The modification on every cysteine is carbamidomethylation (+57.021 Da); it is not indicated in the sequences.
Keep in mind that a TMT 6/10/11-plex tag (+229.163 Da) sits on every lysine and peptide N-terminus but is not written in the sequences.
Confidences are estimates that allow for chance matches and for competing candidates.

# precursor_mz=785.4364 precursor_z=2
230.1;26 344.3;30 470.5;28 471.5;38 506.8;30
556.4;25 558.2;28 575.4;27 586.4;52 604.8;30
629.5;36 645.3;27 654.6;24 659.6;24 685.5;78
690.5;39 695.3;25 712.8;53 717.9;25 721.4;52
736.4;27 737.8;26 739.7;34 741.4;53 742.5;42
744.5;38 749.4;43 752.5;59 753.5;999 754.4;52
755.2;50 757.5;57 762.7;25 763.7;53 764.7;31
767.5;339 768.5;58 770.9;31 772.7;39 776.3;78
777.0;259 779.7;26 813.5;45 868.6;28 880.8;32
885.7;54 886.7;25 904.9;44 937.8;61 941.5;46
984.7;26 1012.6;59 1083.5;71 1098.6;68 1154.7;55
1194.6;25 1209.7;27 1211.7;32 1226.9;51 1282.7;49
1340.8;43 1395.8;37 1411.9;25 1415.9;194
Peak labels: 344.3 b(1) | 586.4 b(3) | 629.5 y(7) | 685.5 b(4) | 757.5 y(8) | 813.5 b(5) | 885.7 y(9) | 886.7 y(9) iso1 | 941.5 b(6) | 1012.6 b(7) | 1098.6 y(11) | 1154.7 b(9) | 1194.6 b(10)-17 | 1209.7 y(12)-17 | 1211.7 b(10) | 1282.7 b(11) | 1395.8 b(12)
Putative IDs:
  NQNVQQAAAGALR [confident]
Mods: only the fixed ones
Formula: C62[13C]4H113N22[15N]O21
Cleavages seen: 11 of 12
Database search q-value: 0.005
Protein match: Plakophilin-1 (Pkp1, P97350)
Position in protein: 301-313
Protein's organism: Mus musculus
Measured neutral mass: 1568.858 Da
Termini: one end was not made by the enzyme
Order not shown by the fragments: none

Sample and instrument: This sample is of Mus musculus origin. Conditions of this sample: strain: NIH3T3; material: cell lysate; extract: biotinylated 20(S)-hydroxycholesterol probe pulldown; method: TMT10plex labelling, real-time search. The sample was digested using trypsin. Frag. method: CID. The fragment scans are low resolution (about ±0.5 m/z).